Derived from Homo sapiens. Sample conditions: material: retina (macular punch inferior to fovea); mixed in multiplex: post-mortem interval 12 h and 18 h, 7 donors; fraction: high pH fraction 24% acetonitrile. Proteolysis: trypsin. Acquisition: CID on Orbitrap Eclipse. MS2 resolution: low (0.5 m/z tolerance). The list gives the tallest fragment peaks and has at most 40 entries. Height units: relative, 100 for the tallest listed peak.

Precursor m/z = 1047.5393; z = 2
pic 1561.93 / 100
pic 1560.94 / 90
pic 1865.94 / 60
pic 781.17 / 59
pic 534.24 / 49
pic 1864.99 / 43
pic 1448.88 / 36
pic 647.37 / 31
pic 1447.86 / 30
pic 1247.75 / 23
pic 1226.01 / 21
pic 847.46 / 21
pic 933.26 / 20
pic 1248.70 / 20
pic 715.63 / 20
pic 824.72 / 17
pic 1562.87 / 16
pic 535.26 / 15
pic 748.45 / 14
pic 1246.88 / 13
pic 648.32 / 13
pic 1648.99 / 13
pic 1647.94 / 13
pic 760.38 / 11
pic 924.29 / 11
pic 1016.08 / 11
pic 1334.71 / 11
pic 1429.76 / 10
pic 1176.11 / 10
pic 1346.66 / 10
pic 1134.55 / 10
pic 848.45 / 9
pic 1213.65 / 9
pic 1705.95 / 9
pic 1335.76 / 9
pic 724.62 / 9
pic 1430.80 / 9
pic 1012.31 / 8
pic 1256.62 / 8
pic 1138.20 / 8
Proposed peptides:
1) (tmtpro)-GSLSVEEQLSLISGC(cam)PN (99%)
Modified residues: a TMTpro tag on the N-terminus and carbamidomethylation on C15 | Precursor mass error: +0.2 ppm | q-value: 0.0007 | Source protein: Lambda-crystallin homolog (CRYL1, Q9Y2S2) | Organism: Homo sapiens | Neutral mass: 2093.064 Da | Peptide ends: one end was not made by the enzyme
Assignments: 534.24 (y5), 647.37 (y6), 760.38 (y7), 847.46 (y8), 1346.66 (y12), 748.45 (b5), 1134.55 (b8), 1247.75 (b9), 1334.71 (b10), 1447.86 (b11), 1560.94 (b12), 1647.94 (b13), 1864.99 (b15), 1429.76 (b11-H2O), 535.26 (y5 isotope), 648.32 (y6 isotope), 848.45 (y8 isotope), 1248.70 (b9 isotope), 1335.76 (b10 isotope), 1561.93 (b12 isotope), 1648.99 (b13 isotope), 1865.94 (b15 isotope)